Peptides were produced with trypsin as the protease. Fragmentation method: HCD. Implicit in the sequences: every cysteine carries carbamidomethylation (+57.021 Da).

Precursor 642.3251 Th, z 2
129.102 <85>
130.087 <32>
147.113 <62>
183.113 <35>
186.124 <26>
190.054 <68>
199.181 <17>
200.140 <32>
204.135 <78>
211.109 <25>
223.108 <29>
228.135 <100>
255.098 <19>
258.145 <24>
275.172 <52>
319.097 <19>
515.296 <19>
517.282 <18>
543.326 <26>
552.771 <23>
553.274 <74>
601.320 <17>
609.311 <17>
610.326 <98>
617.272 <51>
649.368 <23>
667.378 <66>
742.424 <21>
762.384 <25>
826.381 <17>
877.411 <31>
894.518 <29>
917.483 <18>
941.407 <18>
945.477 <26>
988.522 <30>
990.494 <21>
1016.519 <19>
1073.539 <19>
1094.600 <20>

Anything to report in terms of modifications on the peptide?
Yes, as follows: acetylation on the N-terminus and oxidation on M1.

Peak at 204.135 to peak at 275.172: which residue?
A residue mass of 71.037, that of alanine (A), matches the observed gap of 71.037.

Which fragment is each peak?
- 129.102: y1-18
- 130.087: y1-17
- 147.113: y1
- 186.124: y2-18
- 190.054: b1
- 204.135: y2
- 255.098: b2-64
- 258.145: y3-17
- 275.172: y3
- 319.097: b2
- 553.274: b5-64
- 610.326: prec-64^2+
- 617.272: b5
- 649.368: y7-18
- 667.378: y7
- 894.518: y9
- 945.477: b9-64
- 1016.519: b10-64
- 1073.539: b11-64
- 1094.600: y11

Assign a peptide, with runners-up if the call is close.
- (ac)-M(ox)EAARPPPTAGK [0.99]

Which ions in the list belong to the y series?
y1, y2, y3, y7, y9 and y11.